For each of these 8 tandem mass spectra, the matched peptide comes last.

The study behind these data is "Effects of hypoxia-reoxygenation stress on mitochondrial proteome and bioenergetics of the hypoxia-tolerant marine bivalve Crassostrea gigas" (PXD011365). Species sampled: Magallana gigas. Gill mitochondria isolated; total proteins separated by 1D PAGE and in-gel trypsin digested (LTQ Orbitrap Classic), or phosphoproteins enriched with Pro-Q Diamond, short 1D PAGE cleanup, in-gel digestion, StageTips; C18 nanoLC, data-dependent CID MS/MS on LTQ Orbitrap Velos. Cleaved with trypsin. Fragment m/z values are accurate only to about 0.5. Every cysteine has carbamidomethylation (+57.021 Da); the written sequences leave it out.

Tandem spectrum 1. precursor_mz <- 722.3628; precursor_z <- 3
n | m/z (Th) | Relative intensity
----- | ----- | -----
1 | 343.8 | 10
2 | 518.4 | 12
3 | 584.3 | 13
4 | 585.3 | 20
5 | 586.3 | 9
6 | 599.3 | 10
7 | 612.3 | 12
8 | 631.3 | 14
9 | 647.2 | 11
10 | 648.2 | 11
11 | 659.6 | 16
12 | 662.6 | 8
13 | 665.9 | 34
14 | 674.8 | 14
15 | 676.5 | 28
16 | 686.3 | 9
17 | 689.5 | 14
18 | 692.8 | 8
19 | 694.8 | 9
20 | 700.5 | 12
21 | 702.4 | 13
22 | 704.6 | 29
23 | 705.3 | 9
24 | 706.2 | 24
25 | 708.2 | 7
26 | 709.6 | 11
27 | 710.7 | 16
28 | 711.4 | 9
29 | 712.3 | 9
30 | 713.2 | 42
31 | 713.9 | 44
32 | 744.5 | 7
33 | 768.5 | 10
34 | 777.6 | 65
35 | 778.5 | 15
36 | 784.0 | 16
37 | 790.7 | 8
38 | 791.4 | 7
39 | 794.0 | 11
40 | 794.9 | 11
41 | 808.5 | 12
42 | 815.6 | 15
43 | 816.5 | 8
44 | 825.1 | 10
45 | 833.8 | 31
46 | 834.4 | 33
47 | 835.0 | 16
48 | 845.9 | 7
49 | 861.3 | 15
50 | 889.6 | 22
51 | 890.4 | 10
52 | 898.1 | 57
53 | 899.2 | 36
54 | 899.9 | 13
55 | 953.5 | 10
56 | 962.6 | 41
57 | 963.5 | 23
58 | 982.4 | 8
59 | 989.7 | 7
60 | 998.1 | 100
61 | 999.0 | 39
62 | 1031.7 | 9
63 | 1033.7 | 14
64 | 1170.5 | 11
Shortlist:
1) VAAEQIEEEESHIDPTLVR	almost certain, 99%
Order taken from the database: E8-I13, P15-R19
Assigned peaks:
y17^2	998.1
y13^2	777.6
y15^2	898.1
y12^2	713.2
y16^2	962.6
y17^3	665.9
y14^2	834.4
y5	585.3
y18^2	1033.7
y6	700.5
b6	612.3
y15^3 or b11-H2O^2	599.3
y5 isotope	586.3
b14^2	790.7
b9-NH3	982.4

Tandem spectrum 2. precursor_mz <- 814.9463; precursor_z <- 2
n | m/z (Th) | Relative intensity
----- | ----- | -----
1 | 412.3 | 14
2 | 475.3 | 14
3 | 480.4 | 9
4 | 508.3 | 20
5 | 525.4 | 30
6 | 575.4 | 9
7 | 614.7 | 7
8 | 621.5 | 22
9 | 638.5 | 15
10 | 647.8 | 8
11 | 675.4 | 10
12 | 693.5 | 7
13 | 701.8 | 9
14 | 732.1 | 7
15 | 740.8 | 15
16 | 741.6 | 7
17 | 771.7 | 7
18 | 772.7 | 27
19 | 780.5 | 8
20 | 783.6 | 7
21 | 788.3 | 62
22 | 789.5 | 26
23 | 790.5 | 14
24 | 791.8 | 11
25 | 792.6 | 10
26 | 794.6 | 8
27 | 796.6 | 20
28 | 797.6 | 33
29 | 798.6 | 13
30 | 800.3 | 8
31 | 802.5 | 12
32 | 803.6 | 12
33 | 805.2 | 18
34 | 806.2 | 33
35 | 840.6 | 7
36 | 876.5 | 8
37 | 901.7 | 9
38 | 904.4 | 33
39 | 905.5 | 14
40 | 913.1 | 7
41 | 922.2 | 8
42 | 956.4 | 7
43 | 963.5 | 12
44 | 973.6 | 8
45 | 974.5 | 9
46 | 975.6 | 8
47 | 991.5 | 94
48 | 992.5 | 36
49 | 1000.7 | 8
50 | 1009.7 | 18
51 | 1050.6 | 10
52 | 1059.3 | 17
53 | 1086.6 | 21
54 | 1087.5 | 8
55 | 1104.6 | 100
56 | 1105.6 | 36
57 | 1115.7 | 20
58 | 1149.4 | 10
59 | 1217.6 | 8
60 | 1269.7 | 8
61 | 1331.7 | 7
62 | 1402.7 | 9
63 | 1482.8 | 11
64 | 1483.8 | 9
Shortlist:
1) ILANILSDNSLDNVK	almost certain, 99%
Order taken from the database: S10-L11, N13-V14
Assigned peaks:
y10	1104.6
y9	991.5
y10 isotope	1105.6
y9 isotope	992.5
parent-H2O^2	806.2
y8	904.4
b5	525.4
b6-NH3	621.5
y10-H2O	1086.6
b5-NH3	508.3
b6	638.5
y4	475.3
b4	412.3
y8 isotope	905.5
b14	1482.8
y6	675.4
b14 isotope	1483.8
y9-NH3	974.5
y13^2	701.8
y13	1402.7
b12	1269.7
y10-H2O isotope	1087.5
y11	1217.6
y9-H2O	973.6
y12	1331.7
b8	840.6

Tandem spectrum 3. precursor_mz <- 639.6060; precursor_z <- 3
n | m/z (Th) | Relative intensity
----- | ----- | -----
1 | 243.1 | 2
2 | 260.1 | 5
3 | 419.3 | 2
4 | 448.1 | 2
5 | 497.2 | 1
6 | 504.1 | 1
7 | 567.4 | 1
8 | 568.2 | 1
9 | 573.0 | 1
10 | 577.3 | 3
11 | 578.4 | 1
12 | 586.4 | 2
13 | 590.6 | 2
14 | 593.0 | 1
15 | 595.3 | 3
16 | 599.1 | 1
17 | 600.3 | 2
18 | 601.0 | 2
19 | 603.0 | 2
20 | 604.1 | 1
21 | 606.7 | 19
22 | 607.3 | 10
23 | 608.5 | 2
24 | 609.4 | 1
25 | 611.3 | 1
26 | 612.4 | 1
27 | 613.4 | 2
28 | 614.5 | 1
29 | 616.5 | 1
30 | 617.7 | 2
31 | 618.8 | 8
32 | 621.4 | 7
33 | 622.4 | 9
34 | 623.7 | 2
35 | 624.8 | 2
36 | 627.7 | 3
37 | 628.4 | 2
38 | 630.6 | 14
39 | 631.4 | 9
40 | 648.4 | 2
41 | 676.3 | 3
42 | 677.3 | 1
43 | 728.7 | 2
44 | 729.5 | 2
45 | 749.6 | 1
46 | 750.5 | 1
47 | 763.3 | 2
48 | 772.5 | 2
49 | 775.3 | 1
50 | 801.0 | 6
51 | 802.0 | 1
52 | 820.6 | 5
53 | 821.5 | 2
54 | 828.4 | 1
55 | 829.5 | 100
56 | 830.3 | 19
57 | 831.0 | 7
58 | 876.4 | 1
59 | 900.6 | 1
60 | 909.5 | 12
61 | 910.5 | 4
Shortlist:
1) VCGGSGQEHEIDNDGNTK	almost certain, 99%
Order taken from the database: G6-K18
Assigned peaks:
y16^2	829.5
y17^3	606.7
y17^2	909.5
y15^2	801.0
b2	260.1
y13^2	728.7
y14^2	772.5

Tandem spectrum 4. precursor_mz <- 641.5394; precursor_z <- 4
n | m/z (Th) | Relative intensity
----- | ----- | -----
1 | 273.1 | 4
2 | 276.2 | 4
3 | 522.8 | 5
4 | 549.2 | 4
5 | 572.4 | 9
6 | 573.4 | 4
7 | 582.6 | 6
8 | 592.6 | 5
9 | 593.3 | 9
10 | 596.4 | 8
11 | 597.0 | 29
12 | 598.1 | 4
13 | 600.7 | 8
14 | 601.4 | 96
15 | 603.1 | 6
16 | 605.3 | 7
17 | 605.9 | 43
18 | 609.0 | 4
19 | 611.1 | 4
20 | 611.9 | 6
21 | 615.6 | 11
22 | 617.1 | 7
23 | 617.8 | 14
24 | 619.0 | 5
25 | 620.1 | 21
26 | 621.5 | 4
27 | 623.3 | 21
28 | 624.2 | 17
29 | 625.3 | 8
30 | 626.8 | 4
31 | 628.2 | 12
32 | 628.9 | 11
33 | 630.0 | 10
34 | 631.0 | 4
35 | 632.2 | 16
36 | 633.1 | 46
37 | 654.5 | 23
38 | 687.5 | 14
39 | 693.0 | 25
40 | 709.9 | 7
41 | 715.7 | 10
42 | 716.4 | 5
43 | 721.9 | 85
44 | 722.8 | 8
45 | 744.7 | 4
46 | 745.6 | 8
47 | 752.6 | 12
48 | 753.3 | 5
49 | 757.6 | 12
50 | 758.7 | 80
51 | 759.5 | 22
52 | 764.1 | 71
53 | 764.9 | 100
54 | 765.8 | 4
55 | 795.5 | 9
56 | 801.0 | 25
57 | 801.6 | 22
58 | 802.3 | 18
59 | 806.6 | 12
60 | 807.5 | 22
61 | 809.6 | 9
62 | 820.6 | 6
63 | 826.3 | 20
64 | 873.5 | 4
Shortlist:
1) SGQQSDSQKEDTEVTKEHSGEEK	almost certain, 99%
Order taken from the database: G2-Q3, S7-Q8, E10-D11, T12-E13, V14-H18, S19-E21
Assigned peaks:
y19^3	721.9
y18^3	693.0
y17^3	654.5
y22^3	826.3
y12^2	687.5
b22^3	806.6
y10^2	572.4
y14^2	809.6
b6	603.1
y2	276.2
y5	549.2
y15^2	873.5
b3	273.1

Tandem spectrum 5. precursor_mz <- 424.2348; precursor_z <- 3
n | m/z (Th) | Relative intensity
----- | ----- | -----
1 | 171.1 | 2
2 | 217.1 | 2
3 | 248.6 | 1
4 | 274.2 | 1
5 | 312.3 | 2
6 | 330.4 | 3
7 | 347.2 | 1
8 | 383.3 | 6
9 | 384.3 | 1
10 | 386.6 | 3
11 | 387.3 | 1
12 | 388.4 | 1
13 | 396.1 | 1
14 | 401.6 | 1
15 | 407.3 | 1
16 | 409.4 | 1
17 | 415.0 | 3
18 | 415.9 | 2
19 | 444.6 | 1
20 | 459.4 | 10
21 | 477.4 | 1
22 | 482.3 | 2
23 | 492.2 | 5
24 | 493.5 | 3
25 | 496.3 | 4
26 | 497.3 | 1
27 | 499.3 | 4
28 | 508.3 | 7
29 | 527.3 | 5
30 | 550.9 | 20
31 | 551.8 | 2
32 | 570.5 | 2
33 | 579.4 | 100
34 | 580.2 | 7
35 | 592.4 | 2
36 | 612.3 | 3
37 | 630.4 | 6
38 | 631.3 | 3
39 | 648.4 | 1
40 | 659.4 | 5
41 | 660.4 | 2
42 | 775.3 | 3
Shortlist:
1) IGDNVLYLAHR	almost certain, 99%
Protein: 2Fe-2S ferredoxin-type domain-containing protein (A0A8W8LWK3)
Position in protein: 84-94
Order taken from the database: D3-V5, A9-R11
Assigned peaks:
y10^2	579.4
y9^2	550.9
y3	383.3
y5	659.4
b5	499.3
y4	496.3
y5^2	330.4
b6	612.3
b7	775.3
y5 isotope	660.4
y3 isotope	384.3
y4 isotope	497.3

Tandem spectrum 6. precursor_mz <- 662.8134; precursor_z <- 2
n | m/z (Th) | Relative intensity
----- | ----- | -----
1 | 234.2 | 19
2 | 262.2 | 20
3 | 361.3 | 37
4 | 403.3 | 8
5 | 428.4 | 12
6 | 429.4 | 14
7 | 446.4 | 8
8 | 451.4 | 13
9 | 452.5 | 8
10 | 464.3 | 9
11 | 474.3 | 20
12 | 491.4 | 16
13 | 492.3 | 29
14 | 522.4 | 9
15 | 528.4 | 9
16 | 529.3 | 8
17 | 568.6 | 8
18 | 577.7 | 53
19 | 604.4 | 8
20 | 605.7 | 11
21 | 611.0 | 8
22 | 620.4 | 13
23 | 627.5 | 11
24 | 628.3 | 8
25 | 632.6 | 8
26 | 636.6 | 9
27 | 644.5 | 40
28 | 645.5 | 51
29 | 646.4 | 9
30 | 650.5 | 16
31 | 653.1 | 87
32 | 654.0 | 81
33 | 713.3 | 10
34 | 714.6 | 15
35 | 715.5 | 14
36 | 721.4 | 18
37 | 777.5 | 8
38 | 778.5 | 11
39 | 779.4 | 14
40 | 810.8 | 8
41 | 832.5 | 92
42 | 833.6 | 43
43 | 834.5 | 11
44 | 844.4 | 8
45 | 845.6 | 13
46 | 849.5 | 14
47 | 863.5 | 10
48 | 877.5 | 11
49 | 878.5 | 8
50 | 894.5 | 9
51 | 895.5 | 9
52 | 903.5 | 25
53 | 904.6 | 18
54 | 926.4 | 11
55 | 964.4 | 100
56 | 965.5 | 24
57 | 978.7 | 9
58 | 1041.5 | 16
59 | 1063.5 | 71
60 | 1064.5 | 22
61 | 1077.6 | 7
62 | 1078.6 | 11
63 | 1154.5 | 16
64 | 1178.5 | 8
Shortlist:
1) NFVDQTEWASK	almost certain, 99%
Protein: Myosin heavy chain, non-muscle (CGI_10006875, K1PEW5)
Position in protein: 22-32
Order taken from the database: N1-F2, W8-S10
Assigned peaks:
y8	964.4
y9	1063.5
b3	361.3
y8 isotope	965.5
y9 isotope	1064.5
b2	262.2
y2 or a2	234.2
y6	721.4
y4	491.4
y7	849.5
y5	620.4
b10	1178.5
b5	604.4

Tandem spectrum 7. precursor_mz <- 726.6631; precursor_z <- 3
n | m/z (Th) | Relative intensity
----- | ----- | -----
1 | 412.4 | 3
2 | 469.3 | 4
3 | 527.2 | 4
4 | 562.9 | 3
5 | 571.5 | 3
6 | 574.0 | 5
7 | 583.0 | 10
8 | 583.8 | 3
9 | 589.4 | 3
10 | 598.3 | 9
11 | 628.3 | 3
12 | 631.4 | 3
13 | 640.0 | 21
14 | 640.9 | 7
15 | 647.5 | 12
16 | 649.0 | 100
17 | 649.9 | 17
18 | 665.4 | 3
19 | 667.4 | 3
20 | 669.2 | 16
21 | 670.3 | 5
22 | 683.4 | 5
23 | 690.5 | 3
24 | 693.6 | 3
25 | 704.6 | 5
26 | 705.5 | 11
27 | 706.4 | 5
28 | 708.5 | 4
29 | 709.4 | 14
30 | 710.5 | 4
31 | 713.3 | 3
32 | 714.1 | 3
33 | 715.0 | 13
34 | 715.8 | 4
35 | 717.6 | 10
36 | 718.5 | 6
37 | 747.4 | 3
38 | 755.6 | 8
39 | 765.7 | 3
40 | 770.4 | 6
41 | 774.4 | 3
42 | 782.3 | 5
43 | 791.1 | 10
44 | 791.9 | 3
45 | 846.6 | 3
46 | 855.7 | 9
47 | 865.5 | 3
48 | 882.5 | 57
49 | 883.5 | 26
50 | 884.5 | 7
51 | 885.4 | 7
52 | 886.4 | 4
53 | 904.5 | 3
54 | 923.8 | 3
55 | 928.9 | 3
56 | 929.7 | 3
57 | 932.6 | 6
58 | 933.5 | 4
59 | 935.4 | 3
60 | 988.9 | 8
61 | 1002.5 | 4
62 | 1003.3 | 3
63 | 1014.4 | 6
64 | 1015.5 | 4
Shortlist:
1) SNLTSHLEPGQEDTAEFM[+15.9949]R	almost certain, 99%
Order taken from the database: S1-N2, L3-L7, P9-Q11
Assigned peaks:
y11^2	649.0
b8	882.5
b8 isotope	883.5
y5	669.2
b12^2	647.5
b11^2	583.0
b15^2	791.1
y4	598.3
b16^2	855.7
b14^2	755.6
y17^2	988.9
y7	885.4
y8	1014.4
y6	770.4
y5 isotope	670.3
y7 isotope	886.4
y3	469.3
y8 isotope	1015.5
b18^2	1002.5
y12^2	713.3
b17^2	928.9

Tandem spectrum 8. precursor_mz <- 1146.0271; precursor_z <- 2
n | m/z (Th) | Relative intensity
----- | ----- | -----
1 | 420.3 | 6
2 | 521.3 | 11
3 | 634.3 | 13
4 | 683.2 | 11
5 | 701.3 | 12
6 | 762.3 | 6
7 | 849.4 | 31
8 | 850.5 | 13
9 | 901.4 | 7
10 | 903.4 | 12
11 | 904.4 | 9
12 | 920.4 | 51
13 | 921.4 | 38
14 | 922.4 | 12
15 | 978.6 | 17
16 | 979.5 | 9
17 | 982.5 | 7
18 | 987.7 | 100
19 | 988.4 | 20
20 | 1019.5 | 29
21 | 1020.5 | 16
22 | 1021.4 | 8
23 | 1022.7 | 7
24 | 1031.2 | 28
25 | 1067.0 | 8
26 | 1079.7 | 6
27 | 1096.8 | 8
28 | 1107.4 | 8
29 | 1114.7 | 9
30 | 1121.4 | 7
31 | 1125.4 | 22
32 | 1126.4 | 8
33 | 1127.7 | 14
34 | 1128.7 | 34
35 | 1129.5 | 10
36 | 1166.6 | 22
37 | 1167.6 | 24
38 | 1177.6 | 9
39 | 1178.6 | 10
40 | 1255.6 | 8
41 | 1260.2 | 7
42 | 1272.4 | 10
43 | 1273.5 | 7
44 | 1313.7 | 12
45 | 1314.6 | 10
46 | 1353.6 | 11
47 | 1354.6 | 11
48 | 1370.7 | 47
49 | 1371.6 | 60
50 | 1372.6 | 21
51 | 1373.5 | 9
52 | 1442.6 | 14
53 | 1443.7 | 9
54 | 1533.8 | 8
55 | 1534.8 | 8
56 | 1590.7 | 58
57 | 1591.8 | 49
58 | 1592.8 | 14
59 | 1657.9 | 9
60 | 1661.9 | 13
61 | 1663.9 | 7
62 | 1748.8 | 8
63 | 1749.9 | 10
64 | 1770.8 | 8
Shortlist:
1) DDSPQSAGYGFFVASQLTGDTK	almost certain, 99%
Order taken from the database: P4-Q5, G19-K22
Assigned peaks:
y19^2	987.7
b13	1371.6
y15	1590.7
y9	920.4
y15 isotope	1591.8
y13	1370.7
y8	849.4
y10	1019.5
y20^2	1031.2
y11	1166.6
b11	1125.4
b13 isotope	1372.6
y19-H2O^2	978.6
y10 isotope	1020.5
b14	1442.6
y8 isotope	850.5
y6	634.3
y16	1661.9
y12	1313.7
y9-NH3 or b9-H2O	903.4
b7	701.3
b7-H2O	683.2
b13-H2O	1353.6
y5	521.3
y12 isotope	1314.6
b12	1272.4
y17 isotope	1749.9
b14 isotope	1443.7
y14	1533.8
b11 isotope	1126.4
y14 isotope	1534.8
y17	1748.8
b11-H2O	1107.4
b17	1770.8
b12 isotope	1273.5
y21-H2O^2	1079.7
y4	420.3
y7	762.3